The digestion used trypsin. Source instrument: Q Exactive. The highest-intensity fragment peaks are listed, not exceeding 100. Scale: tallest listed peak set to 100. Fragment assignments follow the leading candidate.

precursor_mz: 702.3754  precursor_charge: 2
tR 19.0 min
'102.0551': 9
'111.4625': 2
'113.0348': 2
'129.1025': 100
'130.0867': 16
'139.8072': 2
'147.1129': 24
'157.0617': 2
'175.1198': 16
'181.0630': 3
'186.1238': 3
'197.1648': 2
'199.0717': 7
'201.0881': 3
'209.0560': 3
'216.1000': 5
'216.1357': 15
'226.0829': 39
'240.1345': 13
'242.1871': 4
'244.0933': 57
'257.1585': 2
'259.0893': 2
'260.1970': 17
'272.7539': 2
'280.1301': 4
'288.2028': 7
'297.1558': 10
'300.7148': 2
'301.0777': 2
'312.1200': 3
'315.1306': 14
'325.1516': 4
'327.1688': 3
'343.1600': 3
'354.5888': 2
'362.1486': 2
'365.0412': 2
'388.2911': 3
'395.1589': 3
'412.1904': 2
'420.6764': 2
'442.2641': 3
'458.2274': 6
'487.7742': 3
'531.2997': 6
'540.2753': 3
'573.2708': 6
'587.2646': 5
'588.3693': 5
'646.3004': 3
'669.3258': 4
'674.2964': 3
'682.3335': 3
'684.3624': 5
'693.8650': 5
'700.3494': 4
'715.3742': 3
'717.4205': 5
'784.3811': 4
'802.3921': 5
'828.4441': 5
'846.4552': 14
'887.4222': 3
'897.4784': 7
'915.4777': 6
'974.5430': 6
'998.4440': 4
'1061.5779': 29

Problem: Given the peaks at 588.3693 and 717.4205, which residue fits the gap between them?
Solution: Difference 129.0512, in line with glutamate (E) (residue mass 129.0426).

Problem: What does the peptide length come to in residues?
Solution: Residue count: 12.

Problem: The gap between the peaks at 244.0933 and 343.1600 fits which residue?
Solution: Between the peaks lies a gap of 99.0667, matching valine (V), for which the residue mass is 99.0684.

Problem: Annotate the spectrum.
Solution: y1 (147.1129), y2 (260.1970), y3 (388.2911), y5 (588.3693), y6 (717.4205), y7 (846.4552), y8 (974.5430), y8++ (487.7742), y9 (1061.5779), y9++ (531.2997), b2 (244.0933), b3 (343.1600), b8 (887.4222), y1-H2O (129.1025), y1-NH3 (130.0867), y2-H2O (242.1871), y7-H2O (828.4441), b2-H2O (226.0829), b3-H2O (325.1516), b4-H2O (412.1904), b5-H2O (540.2753), b6-H2O (669.3258), b9-H2O (998.4440), a1 (102.0551), a2 (216.1000), precursor-NH3++ (693.8650), EA internal (201.0881), SK internal (216.1357), AEKI internal (442.2641), KEEA internal (458.2274)

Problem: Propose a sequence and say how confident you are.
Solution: ENVSKEEAEKIK (confidence 99%)

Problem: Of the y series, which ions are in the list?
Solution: y1, y2, y3, y5, y6, y7, y8 and y9.

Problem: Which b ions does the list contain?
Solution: b2, b3 and b8.

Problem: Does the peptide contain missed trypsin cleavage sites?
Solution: 2, namely after K5 and K10.